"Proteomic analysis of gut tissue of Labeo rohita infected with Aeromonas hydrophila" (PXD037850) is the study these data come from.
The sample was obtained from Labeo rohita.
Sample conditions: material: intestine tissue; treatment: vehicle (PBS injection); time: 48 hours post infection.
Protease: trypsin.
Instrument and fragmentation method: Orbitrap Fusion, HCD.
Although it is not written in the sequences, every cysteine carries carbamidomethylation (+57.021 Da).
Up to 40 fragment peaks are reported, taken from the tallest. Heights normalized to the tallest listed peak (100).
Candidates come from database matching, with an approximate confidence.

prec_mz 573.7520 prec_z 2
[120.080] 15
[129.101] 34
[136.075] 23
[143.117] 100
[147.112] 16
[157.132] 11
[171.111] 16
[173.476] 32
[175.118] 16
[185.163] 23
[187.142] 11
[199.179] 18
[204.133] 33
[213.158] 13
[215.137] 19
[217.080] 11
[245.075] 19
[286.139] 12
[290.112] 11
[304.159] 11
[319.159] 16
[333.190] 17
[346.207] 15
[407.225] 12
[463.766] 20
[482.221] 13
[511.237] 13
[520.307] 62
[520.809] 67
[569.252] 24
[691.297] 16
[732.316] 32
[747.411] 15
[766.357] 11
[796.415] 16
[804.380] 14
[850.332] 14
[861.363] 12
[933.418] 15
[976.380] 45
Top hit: GIDEYSYDGK [confident]
Monoisotopic mass: 1145.4877 Da | Precursor error: +1.5 ppm | Share of listed intensity explained: 42% | Bonds covered: 8 of 9 | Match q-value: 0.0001 | Measured neutral mass: 1145.489 Da | Residues the ladder does not order: G1-I2
Marked peaks: y1 = 147.112 | y2 = 204.133 | y3 = 319.159 | y4 = 482.221 | y5 = 569.252 | y6 = 732.316 | y7 = 861.363 | y8 = 976.380 | b2 = 171.111 | b3 = 286.139 | y1-H2O = 129.101 | a2 = 143.117 | imm Y = 136.075